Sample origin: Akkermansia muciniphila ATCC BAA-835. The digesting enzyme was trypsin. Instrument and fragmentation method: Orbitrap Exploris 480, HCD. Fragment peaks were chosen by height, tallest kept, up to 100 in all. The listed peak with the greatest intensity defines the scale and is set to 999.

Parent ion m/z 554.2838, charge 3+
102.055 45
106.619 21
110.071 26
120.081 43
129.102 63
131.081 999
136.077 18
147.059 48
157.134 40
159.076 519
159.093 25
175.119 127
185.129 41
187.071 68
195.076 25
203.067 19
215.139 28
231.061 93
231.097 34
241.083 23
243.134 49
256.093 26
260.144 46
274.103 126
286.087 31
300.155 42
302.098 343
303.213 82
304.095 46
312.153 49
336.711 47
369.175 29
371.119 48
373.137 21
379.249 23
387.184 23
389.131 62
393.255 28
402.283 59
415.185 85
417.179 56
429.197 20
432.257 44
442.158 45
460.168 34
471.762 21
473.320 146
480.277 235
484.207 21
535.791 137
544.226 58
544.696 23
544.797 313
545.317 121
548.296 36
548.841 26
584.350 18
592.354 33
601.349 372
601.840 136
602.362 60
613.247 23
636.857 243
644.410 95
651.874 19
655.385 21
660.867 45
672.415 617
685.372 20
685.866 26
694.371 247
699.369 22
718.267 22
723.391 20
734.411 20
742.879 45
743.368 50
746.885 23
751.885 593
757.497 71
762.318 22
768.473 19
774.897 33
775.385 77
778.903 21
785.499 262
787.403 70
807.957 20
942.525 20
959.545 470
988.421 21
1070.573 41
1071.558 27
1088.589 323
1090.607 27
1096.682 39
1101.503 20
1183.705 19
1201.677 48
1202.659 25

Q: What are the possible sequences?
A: SADDALEC[Propionamide]IAQAVKR (very likely)

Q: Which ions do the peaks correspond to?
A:
ion	m/z
imm. E	102.055
a2	131.081
internal AL-CO	157.134
b2	159.076
y1	175.119
internal AL	185.129
internal AD	187.071
internal DD-CO	203.067
internal LE-CO	215.139
internal DD	231.061
internal LE	243.134
b3-H2O	256.093
b3	274.103
internal EC[Propionamide]-H2O	286.087
internal DAL	300.155
internal ADD	302.098
y2	303.213
internal EC[Propionamide]	304.095
y6++	336.711
b4-H2O	371.119
internal ADDA	373.137
b4	389.131
y7++	393.255
y3	402.283
internal DDAL	415.185
internal LEC[Propionamide]	417.179
internal DALE	429.197
b5-H2O	442.158
b5	460.168
y8-NH3++	471.762
y4	473.320
y8++	480.277
y9-H2O++	535.791
y9++	544.797
y5-NH3	584.350
y11++	636.857
y6-NH3	655.385
y6	672.415
y12-H2O++	685.372
y12++	694.371
y13-H2O++	742.879
y13-NH3++	743.368
y13++	751.885
y7-NH3	768.473
y7	785.499
y14++	787.403
y8-NH3	942.525
y8	959.545
y9-H2O	1070.573
y9-NH3	1071.558
y9	1088.589
y10	1201.677

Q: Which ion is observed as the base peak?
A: The m/z 131.081 peak is a2, meaning the first 2 residues (SA), charge 1+, minus CO.

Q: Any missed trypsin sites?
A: 1 skipped, after K14.

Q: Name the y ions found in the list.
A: y1, y2, y3, y4, y6, y7, y8, y9, y10, y11, y12, y13 and y14.